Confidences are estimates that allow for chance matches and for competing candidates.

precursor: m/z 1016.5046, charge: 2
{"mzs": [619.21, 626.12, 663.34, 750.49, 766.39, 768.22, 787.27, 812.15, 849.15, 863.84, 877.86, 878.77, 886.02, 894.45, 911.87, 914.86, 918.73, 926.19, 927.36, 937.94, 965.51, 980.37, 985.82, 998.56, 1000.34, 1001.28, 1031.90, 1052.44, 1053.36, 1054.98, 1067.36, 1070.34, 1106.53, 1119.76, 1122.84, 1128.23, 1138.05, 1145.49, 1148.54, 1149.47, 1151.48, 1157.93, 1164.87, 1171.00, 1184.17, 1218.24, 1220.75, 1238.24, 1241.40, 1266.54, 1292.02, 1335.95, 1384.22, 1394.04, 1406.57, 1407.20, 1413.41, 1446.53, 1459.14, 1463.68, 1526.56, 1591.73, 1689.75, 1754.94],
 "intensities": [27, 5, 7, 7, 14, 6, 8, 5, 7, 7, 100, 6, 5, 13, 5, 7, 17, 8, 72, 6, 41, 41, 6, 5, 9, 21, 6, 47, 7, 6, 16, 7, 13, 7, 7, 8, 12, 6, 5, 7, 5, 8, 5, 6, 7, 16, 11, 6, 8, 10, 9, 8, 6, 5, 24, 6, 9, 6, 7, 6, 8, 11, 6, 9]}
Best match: [+229.1629]-LYIFQASPADAGQYVC[+57.0215] [99%]
PTMs: a TMT 6/10/11-plex tag on the N-terminus and carbamidomethylation on C16
Chemical formula: C90[13C]4H139N20[15N]O27S
Precursor error: -1.4 ppm
Backbone bonds with an ion: 13 of 15
Protein: Basement membrane-specific heparan sulfate proteoglycan core protein (HSPG2, P98160)
Protein's organism: Homo sapiens
Peptide ends: one end was not made by the enzyme
Residues the ladder does not order: D10-A11, V15-C16
Fragment assignments: b3 = 619.21; y5 = 626.12; b4 = 766.39; y7 = 812.15; b5 = 894.45; b6 = 965.51; y9 = 980.37; b7 = 1052.44; b7+i = 1053.36; y10 = 1067.36; b8 = 1149.47; b9 = 1220.75; y12 = 1266.54; b11 = 1406.57; y13 = 1413.41; b12-NH3 = 1446.53; b12 = 1463.68; y14 = 1526.56; b13 = 1591.73; y15 = 1689.75; b14 = 1754.94

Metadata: Biological source: Homo sapiens. The study engineers an Fc-based transport vehicle binding CD98hc (SLC3A2) to carry antibodies across the blood-brain barrier, and characterises its kinetics and biodistribution in knock-in mice and cynomolgus monkeys. These runs are TMT-multiplexed proteomics of isolated brain vessels (capillaries), likely used to profile membrane transporter targets such as CD98hc at the blood-brain barrier. The runs are two TMT sets, each split into 8 high-pH fractions. The sample was digested using trypsin. Note that the data were acquired on Orbitrap Fusion with CID fragmentation. Fragment masses are of low resolution, good to about 0.5 m/z.